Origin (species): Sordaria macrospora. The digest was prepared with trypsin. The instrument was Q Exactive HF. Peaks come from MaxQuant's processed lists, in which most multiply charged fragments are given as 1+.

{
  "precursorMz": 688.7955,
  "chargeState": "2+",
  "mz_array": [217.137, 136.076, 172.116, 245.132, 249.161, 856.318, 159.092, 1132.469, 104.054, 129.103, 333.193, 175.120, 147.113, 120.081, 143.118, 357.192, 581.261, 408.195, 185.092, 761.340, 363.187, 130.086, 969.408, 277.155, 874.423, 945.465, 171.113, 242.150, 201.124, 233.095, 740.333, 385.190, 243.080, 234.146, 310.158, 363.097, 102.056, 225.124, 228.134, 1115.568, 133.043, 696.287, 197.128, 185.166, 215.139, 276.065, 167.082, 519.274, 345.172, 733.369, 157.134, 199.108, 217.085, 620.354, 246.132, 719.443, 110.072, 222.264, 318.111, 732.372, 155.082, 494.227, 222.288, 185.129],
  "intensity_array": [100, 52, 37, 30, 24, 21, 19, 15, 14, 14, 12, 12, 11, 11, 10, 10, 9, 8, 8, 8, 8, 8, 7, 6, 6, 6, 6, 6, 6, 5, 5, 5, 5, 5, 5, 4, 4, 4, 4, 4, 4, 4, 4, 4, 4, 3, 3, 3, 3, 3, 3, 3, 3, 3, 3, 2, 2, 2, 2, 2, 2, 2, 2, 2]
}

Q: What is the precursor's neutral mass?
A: 1375.576 Da; that is (m/z − 1.00728) times 2.

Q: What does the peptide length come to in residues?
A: 11 residues long.

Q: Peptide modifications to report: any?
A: Yes. Mods: carbamidomethylation on C5.

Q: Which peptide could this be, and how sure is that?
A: MIYIC(+57.02)DSMTDK
Estimated probability: 99%

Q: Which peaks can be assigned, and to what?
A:
- 147.11: y1
- 363.19: y3
- 494.23: y4
- 581.26: y5
- 696.29: y6
- 856.32: y7
- 969.41: y8
- 1132.47: y9
- 245.13: b2
- 408.20: b3
- 129.10: y1-H2O
- 130.09: y1-NH3
- 217.14: a2
- 233.10: MT internal
- 249.16: IY-CO internal
- 276.07: C(+57.02)D internal
- 277.16: IY internal
- 363.10: C(+57.02)DS internal
- 104.05: imm(M)
- 133.04: imm(C(cam))
- 136.08: imm(Y)

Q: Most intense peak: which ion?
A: The ion observed at m/z 217.137 is a2. It represents the first 2 residues (MI), charge 1+, minus CO.

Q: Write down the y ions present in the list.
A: y1, y3, y4, y5, y6, y7, y8 and y9.